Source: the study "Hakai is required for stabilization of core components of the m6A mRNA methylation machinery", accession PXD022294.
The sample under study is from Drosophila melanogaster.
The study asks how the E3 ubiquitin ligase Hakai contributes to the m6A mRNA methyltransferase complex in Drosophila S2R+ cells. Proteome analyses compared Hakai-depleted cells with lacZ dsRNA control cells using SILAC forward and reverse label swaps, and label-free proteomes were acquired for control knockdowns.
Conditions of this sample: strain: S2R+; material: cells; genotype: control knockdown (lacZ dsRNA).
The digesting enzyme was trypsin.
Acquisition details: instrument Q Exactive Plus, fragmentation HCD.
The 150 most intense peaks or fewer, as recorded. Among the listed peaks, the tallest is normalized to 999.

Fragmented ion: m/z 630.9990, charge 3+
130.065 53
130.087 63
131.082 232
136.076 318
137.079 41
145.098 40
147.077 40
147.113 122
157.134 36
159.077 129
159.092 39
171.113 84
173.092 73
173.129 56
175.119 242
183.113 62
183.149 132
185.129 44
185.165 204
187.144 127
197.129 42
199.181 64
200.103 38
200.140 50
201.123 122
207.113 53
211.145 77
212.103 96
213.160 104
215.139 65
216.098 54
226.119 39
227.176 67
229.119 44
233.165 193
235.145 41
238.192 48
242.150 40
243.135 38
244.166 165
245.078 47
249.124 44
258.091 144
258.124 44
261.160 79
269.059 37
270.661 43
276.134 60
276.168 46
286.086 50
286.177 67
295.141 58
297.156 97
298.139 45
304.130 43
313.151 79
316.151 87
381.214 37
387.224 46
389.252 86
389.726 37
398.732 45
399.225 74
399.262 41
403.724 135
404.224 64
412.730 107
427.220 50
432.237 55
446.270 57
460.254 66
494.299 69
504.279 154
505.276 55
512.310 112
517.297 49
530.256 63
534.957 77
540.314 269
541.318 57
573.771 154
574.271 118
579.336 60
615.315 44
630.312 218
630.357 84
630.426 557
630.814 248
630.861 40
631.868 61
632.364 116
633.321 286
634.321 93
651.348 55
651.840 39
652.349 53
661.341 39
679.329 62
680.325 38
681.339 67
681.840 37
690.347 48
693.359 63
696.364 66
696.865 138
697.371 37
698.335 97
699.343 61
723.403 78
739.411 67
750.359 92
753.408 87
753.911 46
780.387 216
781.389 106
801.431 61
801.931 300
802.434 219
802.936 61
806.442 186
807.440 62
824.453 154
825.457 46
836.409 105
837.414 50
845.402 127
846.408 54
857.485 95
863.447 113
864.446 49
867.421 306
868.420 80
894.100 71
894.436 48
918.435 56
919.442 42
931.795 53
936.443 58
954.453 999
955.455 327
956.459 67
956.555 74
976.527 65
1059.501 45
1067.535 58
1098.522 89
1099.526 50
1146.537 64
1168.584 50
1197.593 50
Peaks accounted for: 175.119 y1; 276.168 y2; 389.252 y3; 504.279 y4; 633.321 y5; 780.387 y6; 867.421 y7; 954.453 y8; 1067.535 y9; 1168.584 y10; 690.347 y12(2+); 399.225 b3; 512.310 b4; 723.403 b6; 824.453 b7; 412.730 b7(2+); 615.315 y5-18; 936.443 y8-18; 681.339 y12-18(2+); 381.214 b3-18; 494.299 b4-18; 806.442 b7-18; 403.724 b7-18(2+); 295.141 internal PNT-18; 313.151 internal PNT; 404.224 b7-18(2+)+i; 634.321 y5+i; 681.840 y12-18(2+)+i; 781.389 y6+i; 807.440 b7-18+i; 825.457 b7+i; 868.420 y7+i; 955.455 y8+i; 956.459 y8+2i
Proposed sequence: [Acetyl]-IKDIPNTLSSFEDLTR
Probability: 85%
Elemental formula: C83H135N21O29
Monoisotopic mass: 1889.9735 Da
Precursor error: +0.9 ppm
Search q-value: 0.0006
Precursor neutral mass: 1889.975 Da